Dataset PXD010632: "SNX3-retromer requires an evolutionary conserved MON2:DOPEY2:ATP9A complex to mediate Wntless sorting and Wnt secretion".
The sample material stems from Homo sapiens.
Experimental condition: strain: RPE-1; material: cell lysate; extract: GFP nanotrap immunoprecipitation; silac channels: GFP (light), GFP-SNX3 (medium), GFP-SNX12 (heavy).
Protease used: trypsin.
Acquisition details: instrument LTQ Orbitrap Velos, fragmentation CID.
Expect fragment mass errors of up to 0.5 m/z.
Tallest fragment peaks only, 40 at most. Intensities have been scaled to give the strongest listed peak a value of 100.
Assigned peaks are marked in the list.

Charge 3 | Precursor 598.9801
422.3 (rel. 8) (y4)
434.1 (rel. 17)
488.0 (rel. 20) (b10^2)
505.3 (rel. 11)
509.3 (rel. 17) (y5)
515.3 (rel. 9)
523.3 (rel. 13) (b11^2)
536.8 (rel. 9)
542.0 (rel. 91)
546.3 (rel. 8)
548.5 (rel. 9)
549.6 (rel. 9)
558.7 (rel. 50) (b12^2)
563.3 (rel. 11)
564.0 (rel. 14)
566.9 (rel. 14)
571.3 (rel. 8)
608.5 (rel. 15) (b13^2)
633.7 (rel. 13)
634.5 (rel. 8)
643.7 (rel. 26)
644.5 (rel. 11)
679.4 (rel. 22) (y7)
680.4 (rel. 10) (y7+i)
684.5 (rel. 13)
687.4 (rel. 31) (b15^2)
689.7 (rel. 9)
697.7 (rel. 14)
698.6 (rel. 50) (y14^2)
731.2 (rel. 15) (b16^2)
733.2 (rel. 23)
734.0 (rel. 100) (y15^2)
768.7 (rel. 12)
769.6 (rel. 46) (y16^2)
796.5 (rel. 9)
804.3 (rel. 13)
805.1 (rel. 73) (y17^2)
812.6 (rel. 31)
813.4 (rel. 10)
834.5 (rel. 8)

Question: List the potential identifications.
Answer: GEAAAER[+6.0201]PGEAAVASSPSK[+4.0251] (0.99)

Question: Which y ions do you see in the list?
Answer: y4, y5, y7, y14, y15, y16 and y17.